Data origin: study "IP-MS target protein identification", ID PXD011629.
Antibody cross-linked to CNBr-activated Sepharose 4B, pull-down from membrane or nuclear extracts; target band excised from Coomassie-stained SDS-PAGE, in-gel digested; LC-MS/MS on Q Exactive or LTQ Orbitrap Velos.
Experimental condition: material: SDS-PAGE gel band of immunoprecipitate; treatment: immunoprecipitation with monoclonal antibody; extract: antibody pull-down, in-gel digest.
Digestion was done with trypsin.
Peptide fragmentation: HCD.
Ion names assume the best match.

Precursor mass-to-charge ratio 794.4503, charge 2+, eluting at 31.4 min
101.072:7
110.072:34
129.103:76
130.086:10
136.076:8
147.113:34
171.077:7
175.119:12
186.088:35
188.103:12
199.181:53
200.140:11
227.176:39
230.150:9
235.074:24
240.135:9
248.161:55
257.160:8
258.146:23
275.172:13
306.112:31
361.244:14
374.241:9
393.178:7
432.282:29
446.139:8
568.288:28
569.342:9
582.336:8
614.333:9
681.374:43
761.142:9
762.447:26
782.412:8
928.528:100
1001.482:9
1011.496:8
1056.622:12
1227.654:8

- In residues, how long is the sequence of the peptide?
  Residue count: 14.

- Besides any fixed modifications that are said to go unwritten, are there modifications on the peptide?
  Yes, this peptide carries oxidation on M4.

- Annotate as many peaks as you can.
  147.113  y1 +K
248.161  y2 +T
361.244  y3 +I
432.282  y4 +A
569.342  y5 +H
928.528  y8 +PVY
1056.622  y9 +K
681.374  y12++ +SM(+15.99)A
227.176  b2 +LL
1227.654  b11
614.333  b11++
129.103  y1-H2O
130.086  y1-NH3
230.150  y2-H2O
199.181  a2
762.447  parent-CH4SO++
200.140  int(AK)
235.074  int(SM(+15.99))
306.112  int(SM(+15.99)A)
568.288  int(PVYHA)
110.072  immonium H
136.076  immonium Y

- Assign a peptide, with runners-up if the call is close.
  1) LLSM(+15.99)AKPVYHAITK, 0.99